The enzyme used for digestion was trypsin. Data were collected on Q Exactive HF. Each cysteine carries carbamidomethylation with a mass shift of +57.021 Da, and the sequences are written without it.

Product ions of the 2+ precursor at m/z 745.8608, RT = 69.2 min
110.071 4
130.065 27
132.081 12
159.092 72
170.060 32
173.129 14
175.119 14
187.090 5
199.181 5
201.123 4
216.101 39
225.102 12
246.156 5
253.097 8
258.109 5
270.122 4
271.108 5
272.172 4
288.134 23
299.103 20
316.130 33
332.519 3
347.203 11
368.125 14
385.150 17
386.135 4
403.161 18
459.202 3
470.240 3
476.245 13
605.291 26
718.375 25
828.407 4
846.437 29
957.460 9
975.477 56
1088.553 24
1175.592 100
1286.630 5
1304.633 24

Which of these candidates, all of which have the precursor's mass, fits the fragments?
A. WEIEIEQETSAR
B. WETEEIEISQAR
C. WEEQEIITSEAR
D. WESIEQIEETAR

Best fit: D

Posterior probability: 0.99
Interpreted peaks:
mz,ion
159.092,Imm-W
173.129,SI-CO internal
175.119,y1
201.123,SI internal
246.156,y2
258.109,EQ internal
288.134,a2
316.130,b2
347.203,y3
385.150,b3-H2O
403.161,b3
476.245,y4
605.291,y5
718.375,y6
846.437,y7
957.460,y8-H2O
975.477,y8
1088.553,y9
1175.592,y10
1286.630,y11-H2O
1304.633,y11